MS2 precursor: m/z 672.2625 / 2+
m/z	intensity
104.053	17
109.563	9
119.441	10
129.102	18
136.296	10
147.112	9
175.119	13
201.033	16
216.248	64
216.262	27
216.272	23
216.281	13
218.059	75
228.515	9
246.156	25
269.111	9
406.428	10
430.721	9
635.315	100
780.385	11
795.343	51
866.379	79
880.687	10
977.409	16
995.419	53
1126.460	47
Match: GC[Carbamidomethyl]MEAC[Carbamidomethyl]PYEAR
Conf.: 99%
Also possible: -
Modified residues: carbamidomethylation on C2 and carbamidomethylation on C6
Chemical formula: C53H82N16O19S3
Calculated mass: 1342.5104 Da
Precursor mass error: +0.0 ppm
Explained intensity: 65%
Cleavages seen: 7 of 10
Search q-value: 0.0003
Protein match: Molybdopterin oxidoreductase, iron-sulfur binding subunit (NAMH_1519, B9L6C1)
Observed mass: 1342.510 Da
Stretches of unproven order: G1-C2, P7-E9
Annotated peaks:
175.12  y1 +R
246.16  y2 +A
635.32  y5 +PYE
795.34  y6 +C[Carbamidomethyl]
866.38  y7 +A
995.42  y8 +E
1126.46  y9 +M
218.06  b2 +GC[Carbamidomethyl]
977.41  y8-H2O
104.05  imm M

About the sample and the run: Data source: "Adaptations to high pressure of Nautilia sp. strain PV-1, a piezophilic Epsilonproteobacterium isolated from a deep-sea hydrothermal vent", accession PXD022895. The sample comes from Nautilia sp. PV-1. The study examines how hydrostatic pressure affects protein expression in a piezophilic, thermophilic, chemolithoautotrophic deep-sea vent bacterium. Cells were grown in a high-pressure continuous culture at high pressure (20 MPa) and low pressure, and in low-pressure batch culture, and compared by label-free spectral-counting proteomics with two biological and two technical replicates. Sample conditions: strain: PV-1; material: cells; genome: NZ_CP026530. Proteins were subjected to digestion with trypsin. The measurements were made on Q Exactive HF.